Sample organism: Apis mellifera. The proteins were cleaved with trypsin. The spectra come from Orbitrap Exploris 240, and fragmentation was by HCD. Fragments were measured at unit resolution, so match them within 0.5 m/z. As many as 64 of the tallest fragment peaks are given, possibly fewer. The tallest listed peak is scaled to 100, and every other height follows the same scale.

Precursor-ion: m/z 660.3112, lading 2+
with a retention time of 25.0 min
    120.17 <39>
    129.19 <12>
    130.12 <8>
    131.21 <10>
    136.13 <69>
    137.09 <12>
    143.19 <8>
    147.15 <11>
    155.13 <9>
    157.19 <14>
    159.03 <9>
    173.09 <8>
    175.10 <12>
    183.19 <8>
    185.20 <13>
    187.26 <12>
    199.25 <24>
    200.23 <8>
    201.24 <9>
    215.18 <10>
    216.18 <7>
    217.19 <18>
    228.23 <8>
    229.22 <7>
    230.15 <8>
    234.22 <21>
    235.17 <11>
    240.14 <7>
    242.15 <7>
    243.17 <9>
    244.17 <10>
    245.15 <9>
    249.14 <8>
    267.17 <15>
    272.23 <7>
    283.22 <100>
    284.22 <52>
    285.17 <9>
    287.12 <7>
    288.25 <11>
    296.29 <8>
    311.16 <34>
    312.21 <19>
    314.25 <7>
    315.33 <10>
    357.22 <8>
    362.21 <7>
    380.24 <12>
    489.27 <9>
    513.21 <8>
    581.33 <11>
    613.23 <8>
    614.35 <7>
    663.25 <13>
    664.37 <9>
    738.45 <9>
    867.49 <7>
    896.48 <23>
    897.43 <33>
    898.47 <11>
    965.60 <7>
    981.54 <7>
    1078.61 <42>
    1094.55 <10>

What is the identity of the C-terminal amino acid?
It is lysine (K).

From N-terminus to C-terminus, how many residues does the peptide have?
Residue count: 11.

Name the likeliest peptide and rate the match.
YFLPGETYDSK [confident]

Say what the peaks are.
imm F = 120.17 | y(1)-18 = 129.19 | y(1) = 147.15 | y(2)-17 = 217.19 | y(2) = 234.22 | a(2) = 283.22 | b(2) = 311.16 | y(5) = 613.23 | y(8) = 896.48

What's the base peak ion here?
m/z 283.22: a(2), the first 2 residues (YF), charge 1+, minus CO.

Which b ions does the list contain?
b2.

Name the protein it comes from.
Dipeptidyl peptidase 3 (412232, A0A7M7TFB4), residues 550 to 560.